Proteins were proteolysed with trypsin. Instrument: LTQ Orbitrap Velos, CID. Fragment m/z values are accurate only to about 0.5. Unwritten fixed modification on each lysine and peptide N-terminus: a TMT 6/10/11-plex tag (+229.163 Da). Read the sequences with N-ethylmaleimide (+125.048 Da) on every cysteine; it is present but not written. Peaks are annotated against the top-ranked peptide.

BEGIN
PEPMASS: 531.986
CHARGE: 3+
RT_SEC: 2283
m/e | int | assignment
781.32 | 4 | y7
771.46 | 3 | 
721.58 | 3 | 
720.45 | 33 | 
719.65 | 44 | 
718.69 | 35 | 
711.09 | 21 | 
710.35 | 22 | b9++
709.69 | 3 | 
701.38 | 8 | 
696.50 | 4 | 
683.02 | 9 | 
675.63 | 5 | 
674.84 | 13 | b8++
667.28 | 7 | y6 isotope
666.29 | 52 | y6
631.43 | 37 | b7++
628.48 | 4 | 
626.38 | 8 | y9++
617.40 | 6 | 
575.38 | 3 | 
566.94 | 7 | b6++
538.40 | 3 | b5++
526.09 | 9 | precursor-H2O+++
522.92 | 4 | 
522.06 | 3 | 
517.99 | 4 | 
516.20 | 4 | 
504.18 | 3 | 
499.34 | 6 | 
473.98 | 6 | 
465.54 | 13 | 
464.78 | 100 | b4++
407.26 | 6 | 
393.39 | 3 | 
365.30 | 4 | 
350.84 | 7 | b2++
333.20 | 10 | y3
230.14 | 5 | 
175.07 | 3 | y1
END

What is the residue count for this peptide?
Its length is 10 residues.

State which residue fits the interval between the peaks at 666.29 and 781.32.
Measured gap 115.03 versus residue mass 115.03: a match to aspartate (D).

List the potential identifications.
LKIDFGESAR, 99%

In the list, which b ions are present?
b2, b4, b5, b6, b7, b8 and b9.